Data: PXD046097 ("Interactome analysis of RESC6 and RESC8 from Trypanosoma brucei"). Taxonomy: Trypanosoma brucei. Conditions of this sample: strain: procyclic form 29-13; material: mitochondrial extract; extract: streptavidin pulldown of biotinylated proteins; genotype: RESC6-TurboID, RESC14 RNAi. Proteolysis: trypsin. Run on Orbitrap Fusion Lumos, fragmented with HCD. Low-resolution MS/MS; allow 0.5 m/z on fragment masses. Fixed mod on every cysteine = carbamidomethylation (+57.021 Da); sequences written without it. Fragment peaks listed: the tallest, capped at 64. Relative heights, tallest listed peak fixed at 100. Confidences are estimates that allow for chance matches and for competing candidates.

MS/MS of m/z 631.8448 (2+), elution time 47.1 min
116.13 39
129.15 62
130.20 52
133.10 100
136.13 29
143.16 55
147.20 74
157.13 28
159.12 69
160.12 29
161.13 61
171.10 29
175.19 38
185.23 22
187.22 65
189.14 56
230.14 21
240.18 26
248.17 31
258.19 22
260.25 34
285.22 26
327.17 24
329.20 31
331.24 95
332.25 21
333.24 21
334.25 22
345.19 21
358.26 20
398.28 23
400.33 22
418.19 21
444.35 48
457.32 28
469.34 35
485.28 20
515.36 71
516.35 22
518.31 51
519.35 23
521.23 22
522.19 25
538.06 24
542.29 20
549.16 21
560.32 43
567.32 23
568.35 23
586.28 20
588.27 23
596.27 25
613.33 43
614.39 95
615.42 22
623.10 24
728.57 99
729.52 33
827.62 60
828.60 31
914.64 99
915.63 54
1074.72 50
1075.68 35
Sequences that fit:
* STCSVNVALALK 99%
Error: +4.0 ppm; Share of listed intensity explained: 48%; Bond coverage: 10 of 11; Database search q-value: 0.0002; Order not fixed by the main ion series: S1-T2
Fragment annotation: 129.15 -> y1-H2O | 147.20 -> y1 | 161.13 -> a2 | 171.10 -> b2-H2O | 189.14 -> b2 | 260.25 -> y2 | 331.24 -> y3 | 418.19 -> b4-H2O | 444.35 -> y4 | 515.36 -> y5 | 516.35 -> y5 13C | 538.06 -> y10²⁺ | 614.39 -> y6 | 615.42 -> y6 13C | 623.10 -> p-H2O²⁺ | 728.57 -> y7 | 729.52 -> y7 13C | 827.62 -> y8 | 828.60 -> y8 13C | 914.64 -> y9 | 915.63 -> y9 13C | 1074.72 -> y10 | 1075.68 -> y10 13C